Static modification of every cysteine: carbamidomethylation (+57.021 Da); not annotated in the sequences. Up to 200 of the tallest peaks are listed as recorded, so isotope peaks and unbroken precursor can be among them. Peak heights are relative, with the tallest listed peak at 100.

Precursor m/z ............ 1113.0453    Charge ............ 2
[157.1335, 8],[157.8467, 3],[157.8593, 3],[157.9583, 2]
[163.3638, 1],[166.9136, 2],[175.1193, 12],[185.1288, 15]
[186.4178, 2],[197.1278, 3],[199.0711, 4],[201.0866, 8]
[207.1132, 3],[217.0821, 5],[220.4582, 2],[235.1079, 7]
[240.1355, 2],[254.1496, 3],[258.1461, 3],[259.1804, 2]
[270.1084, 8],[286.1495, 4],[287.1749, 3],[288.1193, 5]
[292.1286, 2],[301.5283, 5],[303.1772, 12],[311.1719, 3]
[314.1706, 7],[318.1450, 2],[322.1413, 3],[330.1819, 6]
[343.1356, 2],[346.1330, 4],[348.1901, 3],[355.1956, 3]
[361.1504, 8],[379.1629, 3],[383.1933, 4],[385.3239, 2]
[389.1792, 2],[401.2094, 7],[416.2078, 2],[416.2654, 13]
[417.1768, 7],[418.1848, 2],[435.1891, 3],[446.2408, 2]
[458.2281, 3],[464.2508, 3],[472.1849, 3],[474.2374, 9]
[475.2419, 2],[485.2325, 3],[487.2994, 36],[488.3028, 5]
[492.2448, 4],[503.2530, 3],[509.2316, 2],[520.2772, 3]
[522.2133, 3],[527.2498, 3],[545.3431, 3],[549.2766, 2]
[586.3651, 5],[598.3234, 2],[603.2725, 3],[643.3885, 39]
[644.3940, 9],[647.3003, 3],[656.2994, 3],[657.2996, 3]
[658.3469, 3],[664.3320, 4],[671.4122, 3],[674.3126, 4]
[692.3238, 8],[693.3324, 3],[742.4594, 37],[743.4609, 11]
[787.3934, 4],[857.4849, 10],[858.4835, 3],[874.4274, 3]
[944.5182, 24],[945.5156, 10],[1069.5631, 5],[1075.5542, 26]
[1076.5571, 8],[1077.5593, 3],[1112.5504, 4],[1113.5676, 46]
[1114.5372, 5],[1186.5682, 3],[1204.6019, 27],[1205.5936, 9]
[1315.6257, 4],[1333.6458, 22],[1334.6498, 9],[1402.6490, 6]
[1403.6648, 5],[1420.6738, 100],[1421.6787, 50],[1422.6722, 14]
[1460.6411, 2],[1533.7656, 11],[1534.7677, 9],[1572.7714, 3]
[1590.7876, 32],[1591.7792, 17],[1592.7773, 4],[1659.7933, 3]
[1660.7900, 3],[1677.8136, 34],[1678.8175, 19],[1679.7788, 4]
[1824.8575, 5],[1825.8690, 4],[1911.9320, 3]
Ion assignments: 175.1193 y1+, 303.1772 y2+, 416.2654 y3+, 487.2994 y4+, 586.3651 y5+, 643.3885 y6+, 742.4594 y7+, 857.4849 y8+, 944.5182 y9+, 1075.5542 y10+, 1204.6019 y11+, 1333.6458 y12+, 1420.6738 y13+, 1533.7656 y14+, 1590.7876 y15+, 1677.8136 y16+, 1824.8575 y17+, 1911.9320 y18+, 185.1288 b2+, 314.1706 b3+, 401.2094 b4+, 692.3238 b7+, 286.1495 y2-NH3+, 1315.6257 y12-H2O+, 1402.6490 y13-H2O+, 1572.7714 y15-H2O+, 1659.7933 y16-H2O+, 383.1933 b4-H2O+, 674.3126 b7-H2O+, 787.3934 b8-H2O+, 874.4274 b9-H2O+, 157.1335 a2+, 664.3320 a7+, 199.0711 internal ES-H2O, 201.0866 internal AE, 207.1132 internal SF-CO, 217.0821 internal ES, 235.1079 internal SF, 240.1355 internal SGI-H2O, 258.1461 internal SGI, 270.1084 internal AES-H2O, 288.1193 internal AES, 292.1286 internal FSG, 322.1413 internal SFS, 379.1629 internal SFSG, 435.1891 internal AESF, 488.3028 y4+ isotope, 644.3940 y6+ isotope, 693.3324 b7+ isotope, 743.4609 y7+ isotope, 858.4835 y8+ isotope, 945.5156 y9+ isotope, 1076.5571 y10+ isotope, 1077.5593 y10+ 2nd isotope, 1334.6498 y12+ isotope, 1421.6787 y13+ isotope, 1422.6722 y13+ 2nd isotope, 1534.7677 y14+ isotope, 1591.7792 y15+ isotope, 1592.7773 y15+ 2nd isotope, 1660.7900 y16-H2O+ isotope, 1678.8175 y16+ isotope, 1825.8690 y17+ isotope
What it could be: {"IAESFSGISEEMSDVGVAIQR": "99%"}
Calculated monoisotopic mass: 2224.0682 Da
Explained intensity: 77%
Organism: Streptomyces peucetius
Order not shown by the fragments: I1-A2

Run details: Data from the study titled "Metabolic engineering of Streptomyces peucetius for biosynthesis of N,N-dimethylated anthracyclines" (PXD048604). Source organism: Streptomyces peucetius subsp. caesius. The digestion used trypsin. Acquisition details: instrument Q Exactive HF, fragmentation HCD.